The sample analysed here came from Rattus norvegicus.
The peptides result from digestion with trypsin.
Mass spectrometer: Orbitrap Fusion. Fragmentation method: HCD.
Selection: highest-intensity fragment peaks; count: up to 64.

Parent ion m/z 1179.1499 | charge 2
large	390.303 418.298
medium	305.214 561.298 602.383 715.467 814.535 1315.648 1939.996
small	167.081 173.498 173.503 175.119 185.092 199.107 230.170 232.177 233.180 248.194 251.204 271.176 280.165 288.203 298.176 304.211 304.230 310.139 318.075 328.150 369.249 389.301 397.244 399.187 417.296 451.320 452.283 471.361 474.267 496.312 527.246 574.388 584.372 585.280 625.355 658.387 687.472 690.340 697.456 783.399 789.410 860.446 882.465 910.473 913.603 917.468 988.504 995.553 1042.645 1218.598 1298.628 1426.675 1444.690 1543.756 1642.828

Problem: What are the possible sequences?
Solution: (+304.21)-LPSIVVEPTEAGAVESGELR
ID confidence: 99%

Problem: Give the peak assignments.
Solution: 418.298 b_1, 390.303 a_1, 305.214 tag ion, 1315.648 y_13, 1939.996 y_19, 561.298 y_5, 715.467 b_4, 814.535 b_5, 602.383 b_3, 988.504 y_10, 1444.690 y_14, 288.203 y_2, 1543.756 y_15, 175.119 y_1, 1042.645 b_7, 1642.828 y_16, 298.176 int PSI, 687.472 a_4, 397.244 int PSIV, 913.603 b_6, 280.165 int PSI-H2O, 697.456 b_4-H2O, 690.340 y_6, 860.446 y_8, 574.388 a_3, 625.355 int PSIVVE, 185.092 int PS, 1426.675 y_14-H2O, 917.468 y_9, 527.246 int PTEAGA, 496.312 int PSIVV, 271.176 y_2-NH3, 584.372 b_3-H2O, 789.410 y_7, 1298.628 y_13-NH3, 310.139 int EPT-H2O, 199.107 int PT, 167.081 int PS-H2O, 399.187 int PTEA, 474.267 y_4, 328.150 int EPT, 1218.598 y_12